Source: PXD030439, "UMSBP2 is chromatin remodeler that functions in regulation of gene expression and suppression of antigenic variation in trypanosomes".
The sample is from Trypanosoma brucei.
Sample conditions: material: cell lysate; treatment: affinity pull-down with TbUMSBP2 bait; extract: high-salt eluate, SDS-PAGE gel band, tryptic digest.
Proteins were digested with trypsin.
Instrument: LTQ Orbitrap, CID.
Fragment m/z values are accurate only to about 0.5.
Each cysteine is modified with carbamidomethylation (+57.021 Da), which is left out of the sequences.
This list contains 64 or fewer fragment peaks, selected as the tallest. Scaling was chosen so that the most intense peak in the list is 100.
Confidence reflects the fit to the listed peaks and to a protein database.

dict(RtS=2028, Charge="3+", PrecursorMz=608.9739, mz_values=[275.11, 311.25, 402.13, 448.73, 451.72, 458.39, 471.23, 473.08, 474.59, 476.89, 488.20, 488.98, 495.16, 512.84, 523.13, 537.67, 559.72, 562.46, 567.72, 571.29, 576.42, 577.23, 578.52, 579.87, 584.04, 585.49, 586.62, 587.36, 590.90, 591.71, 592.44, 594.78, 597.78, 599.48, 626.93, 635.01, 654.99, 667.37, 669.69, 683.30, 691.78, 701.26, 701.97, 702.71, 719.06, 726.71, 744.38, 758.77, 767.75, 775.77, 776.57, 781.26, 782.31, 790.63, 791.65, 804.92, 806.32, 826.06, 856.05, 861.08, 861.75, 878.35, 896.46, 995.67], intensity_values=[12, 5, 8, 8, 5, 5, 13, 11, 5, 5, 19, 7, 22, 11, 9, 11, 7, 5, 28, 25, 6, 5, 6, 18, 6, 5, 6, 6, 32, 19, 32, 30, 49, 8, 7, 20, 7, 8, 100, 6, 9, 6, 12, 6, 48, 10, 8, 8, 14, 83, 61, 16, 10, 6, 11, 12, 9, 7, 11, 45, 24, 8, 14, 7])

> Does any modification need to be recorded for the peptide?
No, none to report.

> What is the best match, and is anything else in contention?
NCNVITKVDNEMFLK
Assignment confidence: 99%

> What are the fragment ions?
y11^2	669.69
y13^2	775.77
y12^2	719.06
b4	488.20
b10^2	579.87
y6	781.26
y7	896.46
b4-NH3	471.23
b2	275.11
y14^2	856.05
y6 M+1	782.31
b9^2	523.13
y7^2	448.73
y5	667.37
y9^2	562.46

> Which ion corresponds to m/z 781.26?
Assignment for m/z 781.26: y6, i.e. the last 6 residues (NEMFLK), charge 1+.

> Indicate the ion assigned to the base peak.
m/z 669.69 is y11^2: the last 11 residues (ITKVDNEMFLK), charge 2+.